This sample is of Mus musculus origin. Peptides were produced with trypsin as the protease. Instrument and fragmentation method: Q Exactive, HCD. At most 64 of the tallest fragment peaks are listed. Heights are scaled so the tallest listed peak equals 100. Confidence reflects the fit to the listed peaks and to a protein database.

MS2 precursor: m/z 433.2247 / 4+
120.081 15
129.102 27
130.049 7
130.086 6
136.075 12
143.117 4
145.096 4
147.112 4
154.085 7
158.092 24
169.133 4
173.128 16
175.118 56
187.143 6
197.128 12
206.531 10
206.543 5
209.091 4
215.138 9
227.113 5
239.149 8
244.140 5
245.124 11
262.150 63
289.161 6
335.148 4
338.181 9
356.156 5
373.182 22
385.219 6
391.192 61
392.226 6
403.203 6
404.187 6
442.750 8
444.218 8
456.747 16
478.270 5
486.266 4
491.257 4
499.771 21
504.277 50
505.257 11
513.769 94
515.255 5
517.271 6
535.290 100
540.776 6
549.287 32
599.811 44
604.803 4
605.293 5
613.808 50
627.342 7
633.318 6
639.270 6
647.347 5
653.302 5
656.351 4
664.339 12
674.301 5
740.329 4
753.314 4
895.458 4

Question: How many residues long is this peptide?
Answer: 14 residues.

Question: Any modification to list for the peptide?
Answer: The answer is yes: deamidation on Q3.

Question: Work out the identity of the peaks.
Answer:
  175.118 y1 +R
  262.150 y2 +S
  391.192 y3 +E
  504.277 y4 +L
  633.318 y5 +E
  385.219 b3 +VRQ(+0.98)
  627.342 b5 +LE
  392.226 b6 2+ +R
  456.747 b7 2+ +E
  513.769 b8 2+ +N
  549.287 b9 2+ +A
  613.808 b10 2+ +E
  158.092 y1-NH3
  244.140 y2-H2O
  245.124 y2-NH3
  373.182 y3-H2O
  486.266 y4-H2O
  239.149 b2-NH3
  120.081 b2-NH3 2+
  895.458 b7-NH3
  505.257 b8-NH3 2+
  540.776 b9-NH3 2+
  604.803 b10-H2O 2+
  605.293 b10-NH3 2+

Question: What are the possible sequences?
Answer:
1. VRQ(+0.98)LERENAELESR (confidence 98%)

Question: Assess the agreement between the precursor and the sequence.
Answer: We calculate m/z 433.2261, so the error is -3.3 ppm.

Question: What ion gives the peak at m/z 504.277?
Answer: For m/z 504.277, the assignment is y4: the last 4 residues (LESR), charge 1+.

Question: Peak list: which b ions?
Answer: b3, b5, b6, b7, b8, b9 and b10.